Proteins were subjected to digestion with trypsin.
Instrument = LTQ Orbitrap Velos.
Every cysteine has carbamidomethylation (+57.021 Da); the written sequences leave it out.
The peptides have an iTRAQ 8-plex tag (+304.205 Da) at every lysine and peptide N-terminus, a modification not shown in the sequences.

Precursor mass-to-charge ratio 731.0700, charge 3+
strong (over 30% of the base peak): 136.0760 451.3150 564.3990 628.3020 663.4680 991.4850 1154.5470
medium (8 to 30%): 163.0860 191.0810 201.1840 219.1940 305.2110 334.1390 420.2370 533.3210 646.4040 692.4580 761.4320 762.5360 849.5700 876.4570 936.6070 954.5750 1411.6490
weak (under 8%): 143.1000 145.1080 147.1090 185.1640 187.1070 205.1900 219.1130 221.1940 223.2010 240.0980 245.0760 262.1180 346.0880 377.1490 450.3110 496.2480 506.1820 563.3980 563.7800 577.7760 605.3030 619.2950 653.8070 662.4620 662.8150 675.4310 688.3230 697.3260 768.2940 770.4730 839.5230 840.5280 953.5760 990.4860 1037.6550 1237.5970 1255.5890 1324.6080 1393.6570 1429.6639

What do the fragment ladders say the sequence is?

Precursor neutral mass is 2190.188 Da (m/z 731.0700, charge state 3+).

Start at 19.018 (water plus a proton) and follow the y series from the C-terminus:
y1 451.3150: +432.2972 = K(+304.21)
y2 564.3990: +113.0840 = L/I
y3 663.4680: +99.0690 = V
y4 762.5360: +99.0680 = V
y5 849.5700: +87.0340 = S
y6 936.6070: +87.0370 = S
y7 1037.6550: +101.0480 = T
Delta (MH+ - last y): 1153.54 = an unassigned stretch

b-ion ladder, read starting at the N-terminus, from a single proton (1.007):
b1 420.2370: +419.2297 = D with the terminal +304.21
b2 533.3210: +113.0840 = L/I
b3 646.4040: +113.0830 = L/I
b4 761.4320: +115.0280 = a gap consistent with D
b5 876.4570: +115.0250 = D
b6 991.4850: +115.0280 = D
b7 1154.5470: +163.0620 = Y
b8 1255.5890: +101.0420 = T
b10 1429.6639: +174.0749 = a gap consistent with S + S

Partial sequence: DLL[115.0280 Da]DDYTSSVVLK. Each L may be isoleucine.

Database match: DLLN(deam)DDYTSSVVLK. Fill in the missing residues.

115.0280: N(deam), 115.027 by calculation
Whole peptide: calculated 2190.188 Da, measured 2190.188.

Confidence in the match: 99%
Assigned peaks:
451.3150  y1
564.3990  y2
991.4850  b6
136.0760  imm. Y
663.4680  y3
1154.5470  b7
646.4040  b3
1411.6490  b10-H2O
533.3210  b2
420.2370  b1
761.4320  b4
762.5360  y4
876.4570  b5
305.2110  tag ion
849.5700  y5
936.6070  y6
346.0880  int(N(deam)DD)
1324.6080  b9-H2O
1255.5890  b8
1429.6639  b10
1237.5970  b8-H2O
1037.6550  y7
187.1070  int(SV)